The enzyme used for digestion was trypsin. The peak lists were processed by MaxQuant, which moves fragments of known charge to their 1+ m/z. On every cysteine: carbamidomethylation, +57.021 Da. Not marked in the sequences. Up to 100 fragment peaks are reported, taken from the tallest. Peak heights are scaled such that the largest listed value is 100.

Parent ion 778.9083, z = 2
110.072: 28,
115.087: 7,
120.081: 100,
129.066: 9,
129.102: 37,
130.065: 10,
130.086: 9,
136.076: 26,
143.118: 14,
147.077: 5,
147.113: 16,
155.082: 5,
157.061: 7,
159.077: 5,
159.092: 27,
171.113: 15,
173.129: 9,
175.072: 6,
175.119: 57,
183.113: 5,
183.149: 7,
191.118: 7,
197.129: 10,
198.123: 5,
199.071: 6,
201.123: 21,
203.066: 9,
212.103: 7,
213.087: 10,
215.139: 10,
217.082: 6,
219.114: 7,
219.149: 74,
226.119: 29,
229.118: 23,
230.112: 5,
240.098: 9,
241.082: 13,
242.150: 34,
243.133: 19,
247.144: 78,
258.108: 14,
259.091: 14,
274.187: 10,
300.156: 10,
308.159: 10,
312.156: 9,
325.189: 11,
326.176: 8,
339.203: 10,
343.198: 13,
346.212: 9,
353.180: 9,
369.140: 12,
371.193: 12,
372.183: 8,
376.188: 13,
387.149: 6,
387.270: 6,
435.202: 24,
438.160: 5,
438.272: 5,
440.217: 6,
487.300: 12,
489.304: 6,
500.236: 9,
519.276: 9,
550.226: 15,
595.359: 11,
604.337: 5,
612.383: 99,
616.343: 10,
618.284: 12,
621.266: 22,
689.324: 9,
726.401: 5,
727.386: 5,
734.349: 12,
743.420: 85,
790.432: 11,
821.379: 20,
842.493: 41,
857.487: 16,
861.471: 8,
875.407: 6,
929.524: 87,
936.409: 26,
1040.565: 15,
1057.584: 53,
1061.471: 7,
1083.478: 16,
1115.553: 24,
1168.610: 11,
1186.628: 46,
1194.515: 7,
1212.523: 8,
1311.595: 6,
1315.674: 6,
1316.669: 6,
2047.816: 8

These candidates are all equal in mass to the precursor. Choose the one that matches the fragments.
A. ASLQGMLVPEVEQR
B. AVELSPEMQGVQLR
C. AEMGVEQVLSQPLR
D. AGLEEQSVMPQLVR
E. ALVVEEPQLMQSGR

D fits best. The matched b and y ions number 2 for A, 3 for B, 1 for C, 14 for D and 1 for E.

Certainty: secure
Fragment assignments:
- 175.119: y1+
- 274.187: y2+
- 387.270: y3+
- 612.383: y5+
- 743.420: y6+
- 842.493: y7+
- 929.524: y8+
- 1057.584: y9+
- 1186.628: y10+
- 1315.674: y11+
- 129.066: b2+
- 242.150: b3+
- 371.193: b4+
- 500.236: b5+
- 595.359: y5-NH3+
- 726.401: y6-NH3+
- 1040.565: y9-NH3+
- 1168.610: y10-H2O+
- 353.180: b4-H2O+
- 343.198: a4+
- 300.156: int(GLE)
- 339.203: int(PQL)
- 369.140: int(EEQ-H2O)
- 387.149: int(EEQ)
- 438.272: int(PQLV)
- 1316.669: y11+ isotope